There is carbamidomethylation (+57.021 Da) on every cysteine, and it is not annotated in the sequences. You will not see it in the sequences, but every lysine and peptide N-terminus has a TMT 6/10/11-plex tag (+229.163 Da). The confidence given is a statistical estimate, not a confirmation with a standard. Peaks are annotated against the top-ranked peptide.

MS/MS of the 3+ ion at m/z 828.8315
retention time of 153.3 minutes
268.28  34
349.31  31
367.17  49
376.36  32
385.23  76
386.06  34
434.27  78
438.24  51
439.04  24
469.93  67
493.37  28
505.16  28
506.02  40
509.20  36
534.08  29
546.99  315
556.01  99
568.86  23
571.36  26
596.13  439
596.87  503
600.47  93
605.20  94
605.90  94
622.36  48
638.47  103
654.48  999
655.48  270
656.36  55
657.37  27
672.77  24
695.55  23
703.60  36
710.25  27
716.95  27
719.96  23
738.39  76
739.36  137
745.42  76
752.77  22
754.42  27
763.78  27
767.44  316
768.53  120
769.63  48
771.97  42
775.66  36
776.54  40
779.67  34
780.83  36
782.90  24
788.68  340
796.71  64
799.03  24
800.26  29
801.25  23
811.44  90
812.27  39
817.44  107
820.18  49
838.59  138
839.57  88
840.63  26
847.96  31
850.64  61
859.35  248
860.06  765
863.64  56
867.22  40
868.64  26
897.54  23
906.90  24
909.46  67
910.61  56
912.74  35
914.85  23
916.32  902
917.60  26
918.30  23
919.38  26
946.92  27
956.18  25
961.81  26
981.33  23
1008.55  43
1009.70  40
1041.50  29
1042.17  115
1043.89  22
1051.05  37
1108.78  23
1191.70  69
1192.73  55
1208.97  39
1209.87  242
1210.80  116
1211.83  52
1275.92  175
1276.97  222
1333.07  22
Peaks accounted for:
y6: 654.48
y7 +L: 767.44
y8 +A: 838.59
y13: 1275.92
y13 2+: 638.47
b4: 600.47
b6 +PV: 796.71
b10 2+: 556.01
b11 +V: 1209.87
b14 2+ +PAV: 739.36
b15 2+ +V: 788.68
b17 2+ +AA: 859.35
b18 2+ +L: 916.32
y6 iso1: 655.48
y7 iso1: 768.53
y8 iso1: 839.57
b11 iso1: 1210.80
Interpretation: AQ[+0.9840]AVPVAAATVPAVVAALPTAPLR
Est. probability: 85%
Modified residues: deamidation on Q2; Calculated monoisotopic mass: 2483.4678 Da; Error: +1.9 ppm; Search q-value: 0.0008; Protein: Ribosome production factor 1 (PAPYR_6219, A0ABQ8UI52); Residues: 637-660; Order not shown by the fragments: A1-V4, P5-V6, A7-T10, P12-V14, P19-R24

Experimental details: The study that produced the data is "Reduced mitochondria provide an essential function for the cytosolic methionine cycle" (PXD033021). The sample originates from Paratrimastix pyriformis. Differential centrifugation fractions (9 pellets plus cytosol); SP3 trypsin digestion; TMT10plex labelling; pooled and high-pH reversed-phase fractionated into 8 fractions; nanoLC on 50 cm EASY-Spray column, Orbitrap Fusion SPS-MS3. Digestion protease: trypsin. Instrument: Orbitrap Fusion, CID. MS2 resolution: low (0.5 m/z tolerance).